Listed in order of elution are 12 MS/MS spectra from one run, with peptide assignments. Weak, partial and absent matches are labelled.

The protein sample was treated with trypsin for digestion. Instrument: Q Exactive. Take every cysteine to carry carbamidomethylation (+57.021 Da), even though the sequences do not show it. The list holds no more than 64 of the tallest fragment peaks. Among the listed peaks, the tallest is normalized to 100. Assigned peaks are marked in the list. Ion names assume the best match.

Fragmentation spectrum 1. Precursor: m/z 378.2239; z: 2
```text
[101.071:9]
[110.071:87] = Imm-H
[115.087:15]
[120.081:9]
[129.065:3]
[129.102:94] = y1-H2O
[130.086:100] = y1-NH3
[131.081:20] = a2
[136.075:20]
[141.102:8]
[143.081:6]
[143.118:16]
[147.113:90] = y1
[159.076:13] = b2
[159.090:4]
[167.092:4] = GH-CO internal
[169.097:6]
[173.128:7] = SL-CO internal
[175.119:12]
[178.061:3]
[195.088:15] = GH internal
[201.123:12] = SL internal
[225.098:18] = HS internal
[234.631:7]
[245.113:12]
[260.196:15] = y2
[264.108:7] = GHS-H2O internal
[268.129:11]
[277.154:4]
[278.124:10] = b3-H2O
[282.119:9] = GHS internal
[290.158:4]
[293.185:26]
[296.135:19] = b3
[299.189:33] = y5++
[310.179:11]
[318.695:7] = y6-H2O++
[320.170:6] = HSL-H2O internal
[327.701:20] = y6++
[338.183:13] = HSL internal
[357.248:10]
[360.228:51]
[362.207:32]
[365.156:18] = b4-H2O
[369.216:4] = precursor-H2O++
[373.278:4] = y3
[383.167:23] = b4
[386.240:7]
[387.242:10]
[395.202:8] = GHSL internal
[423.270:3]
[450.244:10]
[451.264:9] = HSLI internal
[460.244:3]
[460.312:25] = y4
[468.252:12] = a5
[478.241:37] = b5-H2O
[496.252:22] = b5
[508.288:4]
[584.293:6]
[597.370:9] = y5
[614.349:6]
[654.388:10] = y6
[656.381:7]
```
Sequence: TGHSLIK (99%)
Precursor error: -0.6 ppm

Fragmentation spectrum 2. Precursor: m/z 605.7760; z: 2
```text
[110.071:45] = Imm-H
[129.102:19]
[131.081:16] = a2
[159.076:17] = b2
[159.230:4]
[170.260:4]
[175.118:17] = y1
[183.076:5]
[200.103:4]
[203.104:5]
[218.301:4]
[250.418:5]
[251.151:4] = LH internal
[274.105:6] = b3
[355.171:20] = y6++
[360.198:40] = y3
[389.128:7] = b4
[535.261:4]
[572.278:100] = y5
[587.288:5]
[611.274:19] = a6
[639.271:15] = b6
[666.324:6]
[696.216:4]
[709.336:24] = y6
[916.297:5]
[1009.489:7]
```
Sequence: SADDLHPDGQR (99%)
Precursor error: +0.0 ppm

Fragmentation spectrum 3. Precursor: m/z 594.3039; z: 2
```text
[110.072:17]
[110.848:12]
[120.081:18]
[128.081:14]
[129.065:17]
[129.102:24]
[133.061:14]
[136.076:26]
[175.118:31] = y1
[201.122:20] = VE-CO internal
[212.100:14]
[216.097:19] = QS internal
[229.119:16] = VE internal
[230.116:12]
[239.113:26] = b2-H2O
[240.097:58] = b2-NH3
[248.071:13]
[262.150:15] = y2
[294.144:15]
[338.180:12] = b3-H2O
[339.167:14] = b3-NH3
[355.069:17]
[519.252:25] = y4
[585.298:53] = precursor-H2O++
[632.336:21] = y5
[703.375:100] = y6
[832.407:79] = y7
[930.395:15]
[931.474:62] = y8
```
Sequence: QQVEALEQSR (99%)
Precursor error: -0.8 ppm

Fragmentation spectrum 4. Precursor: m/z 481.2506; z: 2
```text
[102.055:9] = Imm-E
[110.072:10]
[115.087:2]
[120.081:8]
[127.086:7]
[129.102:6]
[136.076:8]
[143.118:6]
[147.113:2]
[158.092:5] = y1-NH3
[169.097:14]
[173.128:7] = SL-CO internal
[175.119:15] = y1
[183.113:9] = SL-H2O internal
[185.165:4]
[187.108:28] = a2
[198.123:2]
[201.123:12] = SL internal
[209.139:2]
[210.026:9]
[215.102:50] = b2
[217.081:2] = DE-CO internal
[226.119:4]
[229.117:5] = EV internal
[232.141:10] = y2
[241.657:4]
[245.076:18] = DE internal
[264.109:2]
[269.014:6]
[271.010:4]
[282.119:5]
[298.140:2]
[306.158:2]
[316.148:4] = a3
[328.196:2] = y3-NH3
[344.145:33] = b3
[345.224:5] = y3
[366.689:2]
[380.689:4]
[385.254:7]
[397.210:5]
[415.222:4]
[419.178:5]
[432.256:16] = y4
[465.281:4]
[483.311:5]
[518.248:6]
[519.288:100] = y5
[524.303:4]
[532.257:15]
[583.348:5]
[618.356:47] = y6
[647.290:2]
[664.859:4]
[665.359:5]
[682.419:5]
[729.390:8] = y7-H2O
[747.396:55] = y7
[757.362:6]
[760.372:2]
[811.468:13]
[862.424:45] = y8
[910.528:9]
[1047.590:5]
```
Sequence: VDEVSSLGR (99%)
Precursor error: -1.0 ppm

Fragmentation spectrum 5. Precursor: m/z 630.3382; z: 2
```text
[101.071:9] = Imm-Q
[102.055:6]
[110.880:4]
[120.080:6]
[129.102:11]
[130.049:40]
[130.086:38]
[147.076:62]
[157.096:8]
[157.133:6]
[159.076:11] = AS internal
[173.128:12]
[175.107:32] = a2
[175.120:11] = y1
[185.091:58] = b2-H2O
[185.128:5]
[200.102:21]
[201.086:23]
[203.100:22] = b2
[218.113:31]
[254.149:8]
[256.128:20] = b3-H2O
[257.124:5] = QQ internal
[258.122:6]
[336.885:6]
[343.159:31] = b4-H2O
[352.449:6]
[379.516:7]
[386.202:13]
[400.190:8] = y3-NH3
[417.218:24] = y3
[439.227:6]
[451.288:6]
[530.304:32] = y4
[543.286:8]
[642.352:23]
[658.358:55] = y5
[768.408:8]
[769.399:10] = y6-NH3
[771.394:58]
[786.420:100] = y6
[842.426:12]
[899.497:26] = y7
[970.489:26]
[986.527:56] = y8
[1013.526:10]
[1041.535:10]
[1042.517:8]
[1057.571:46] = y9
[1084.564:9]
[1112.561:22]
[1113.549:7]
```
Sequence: TTASIQQLNQR (99%)
Precursor error: -0.9 ppm

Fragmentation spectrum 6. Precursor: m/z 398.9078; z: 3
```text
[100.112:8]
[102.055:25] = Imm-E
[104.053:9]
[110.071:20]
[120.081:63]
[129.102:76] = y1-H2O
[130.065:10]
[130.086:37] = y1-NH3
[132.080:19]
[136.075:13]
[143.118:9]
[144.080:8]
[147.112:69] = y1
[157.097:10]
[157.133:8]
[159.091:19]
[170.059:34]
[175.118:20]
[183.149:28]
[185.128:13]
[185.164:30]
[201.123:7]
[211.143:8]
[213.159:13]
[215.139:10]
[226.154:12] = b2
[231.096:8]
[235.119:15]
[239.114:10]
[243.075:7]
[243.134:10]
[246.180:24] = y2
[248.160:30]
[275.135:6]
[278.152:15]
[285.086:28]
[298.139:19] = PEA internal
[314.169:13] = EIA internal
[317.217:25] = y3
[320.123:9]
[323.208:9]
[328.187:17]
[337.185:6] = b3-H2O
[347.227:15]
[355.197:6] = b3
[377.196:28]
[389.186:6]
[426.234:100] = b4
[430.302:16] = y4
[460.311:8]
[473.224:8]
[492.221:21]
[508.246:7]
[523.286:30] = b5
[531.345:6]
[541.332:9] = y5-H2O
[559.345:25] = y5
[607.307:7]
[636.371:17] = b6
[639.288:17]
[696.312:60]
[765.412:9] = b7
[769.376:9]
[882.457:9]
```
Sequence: KPEAPIEIAVK (99%)
Precursor error: -0.3 ppm

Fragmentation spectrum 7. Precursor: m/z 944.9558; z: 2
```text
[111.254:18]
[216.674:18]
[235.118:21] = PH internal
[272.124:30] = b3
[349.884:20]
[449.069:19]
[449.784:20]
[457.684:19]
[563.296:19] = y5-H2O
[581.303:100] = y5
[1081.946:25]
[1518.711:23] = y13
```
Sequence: VDGVYTADPFKDPHAEK (60%)

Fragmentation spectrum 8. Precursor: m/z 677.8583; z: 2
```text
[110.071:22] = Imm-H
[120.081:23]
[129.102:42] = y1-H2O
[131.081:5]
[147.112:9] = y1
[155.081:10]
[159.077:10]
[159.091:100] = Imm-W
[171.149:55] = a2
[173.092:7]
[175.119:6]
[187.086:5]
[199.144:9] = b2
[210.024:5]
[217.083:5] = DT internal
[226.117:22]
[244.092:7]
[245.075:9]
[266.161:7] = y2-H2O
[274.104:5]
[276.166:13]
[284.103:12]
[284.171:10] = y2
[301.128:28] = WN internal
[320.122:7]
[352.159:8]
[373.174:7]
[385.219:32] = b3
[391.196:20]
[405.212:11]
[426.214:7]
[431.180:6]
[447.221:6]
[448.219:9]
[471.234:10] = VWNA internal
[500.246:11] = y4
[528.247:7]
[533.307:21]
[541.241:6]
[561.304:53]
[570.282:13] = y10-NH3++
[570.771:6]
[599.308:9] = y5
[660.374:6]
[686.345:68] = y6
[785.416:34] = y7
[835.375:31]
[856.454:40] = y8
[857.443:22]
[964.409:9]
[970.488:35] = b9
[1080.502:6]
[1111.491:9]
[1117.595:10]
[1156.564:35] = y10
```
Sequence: VVWNAVSVDTHK (99%)
Precursor error: -1.5 ppm

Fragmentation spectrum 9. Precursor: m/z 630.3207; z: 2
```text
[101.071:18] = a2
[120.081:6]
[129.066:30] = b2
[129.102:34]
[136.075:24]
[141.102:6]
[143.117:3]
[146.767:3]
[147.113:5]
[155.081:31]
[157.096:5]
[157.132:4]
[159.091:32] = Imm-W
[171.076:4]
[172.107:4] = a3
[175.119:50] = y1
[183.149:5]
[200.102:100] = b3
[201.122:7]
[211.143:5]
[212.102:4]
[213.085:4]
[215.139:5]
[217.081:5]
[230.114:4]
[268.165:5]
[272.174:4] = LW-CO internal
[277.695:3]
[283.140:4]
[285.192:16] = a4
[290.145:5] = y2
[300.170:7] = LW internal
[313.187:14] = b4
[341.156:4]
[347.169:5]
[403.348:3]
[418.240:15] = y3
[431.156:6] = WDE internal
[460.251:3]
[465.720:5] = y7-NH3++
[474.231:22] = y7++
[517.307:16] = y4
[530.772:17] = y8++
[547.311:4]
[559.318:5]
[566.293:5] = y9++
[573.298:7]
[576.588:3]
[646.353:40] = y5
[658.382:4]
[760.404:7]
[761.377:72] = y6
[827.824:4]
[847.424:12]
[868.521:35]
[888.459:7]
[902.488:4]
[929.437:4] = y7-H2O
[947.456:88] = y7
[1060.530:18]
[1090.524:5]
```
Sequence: GAALWDEVKDR (99%)
Precursor error: -3.0 ppm

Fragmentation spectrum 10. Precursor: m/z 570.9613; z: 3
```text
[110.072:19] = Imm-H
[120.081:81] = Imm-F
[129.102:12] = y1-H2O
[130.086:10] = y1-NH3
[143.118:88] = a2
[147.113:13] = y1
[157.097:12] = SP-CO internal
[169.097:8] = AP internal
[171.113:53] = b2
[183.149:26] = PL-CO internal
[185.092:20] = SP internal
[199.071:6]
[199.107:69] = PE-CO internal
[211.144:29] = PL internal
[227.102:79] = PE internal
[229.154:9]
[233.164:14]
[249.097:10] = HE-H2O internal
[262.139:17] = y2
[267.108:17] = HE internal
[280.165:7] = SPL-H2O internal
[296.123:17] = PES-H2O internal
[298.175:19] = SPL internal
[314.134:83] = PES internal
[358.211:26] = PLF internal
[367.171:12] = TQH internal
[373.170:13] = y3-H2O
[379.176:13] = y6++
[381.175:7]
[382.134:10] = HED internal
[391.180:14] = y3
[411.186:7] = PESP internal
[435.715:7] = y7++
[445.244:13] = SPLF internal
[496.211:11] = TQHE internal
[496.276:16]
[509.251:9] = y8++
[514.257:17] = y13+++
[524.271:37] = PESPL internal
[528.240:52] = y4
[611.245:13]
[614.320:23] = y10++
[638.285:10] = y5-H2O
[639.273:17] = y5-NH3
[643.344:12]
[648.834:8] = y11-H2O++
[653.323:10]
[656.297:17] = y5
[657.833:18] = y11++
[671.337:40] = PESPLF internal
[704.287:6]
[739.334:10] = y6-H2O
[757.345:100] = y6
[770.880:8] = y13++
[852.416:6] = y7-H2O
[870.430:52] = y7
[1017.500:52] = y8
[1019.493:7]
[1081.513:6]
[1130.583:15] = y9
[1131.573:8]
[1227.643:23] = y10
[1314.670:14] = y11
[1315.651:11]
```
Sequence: VAPESPLFITQHEDK (99%)
Precursor error: -0.2 ppm
From protein: Alpha-glucosidase (R4WDP5)

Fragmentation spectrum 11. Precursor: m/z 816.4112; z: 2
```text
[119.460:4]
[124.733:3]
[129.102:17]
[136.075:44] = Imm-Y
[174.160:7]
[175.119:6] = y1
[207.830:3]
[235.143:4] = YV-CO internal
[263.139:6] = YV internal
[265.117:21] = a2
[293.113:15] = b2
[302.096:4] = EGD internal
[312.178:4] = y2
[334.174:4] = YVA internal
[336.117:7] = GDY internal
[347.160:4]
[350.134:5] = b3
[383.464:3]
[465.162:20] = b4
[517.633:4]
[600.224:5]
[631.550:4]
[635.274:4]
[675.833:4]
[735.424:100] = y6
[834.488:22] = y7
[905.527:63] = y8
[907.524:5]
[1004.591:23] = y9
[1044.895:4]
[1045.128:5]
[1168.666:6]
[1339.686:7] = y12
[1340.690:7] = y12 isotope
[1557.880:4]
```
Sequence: YEGDYVAVPVNIHR (99%)
Precursor error: -1.5 ppm

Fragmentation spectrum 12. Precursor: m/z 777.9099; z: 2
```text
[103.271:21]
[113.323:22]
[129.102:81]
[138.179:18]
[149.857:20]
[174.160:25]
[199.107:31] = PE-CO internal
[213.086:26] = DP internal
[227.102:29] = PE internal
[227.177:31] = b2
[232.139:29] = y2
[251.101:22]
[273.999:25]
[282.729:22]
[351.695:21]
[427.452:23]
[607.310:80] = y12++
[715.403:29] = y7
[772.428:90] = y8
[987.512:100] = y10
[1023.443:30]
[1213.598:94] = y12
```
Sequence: LLDPESQGGDVVIGR (90%)
Precursor error: +0.2 ppm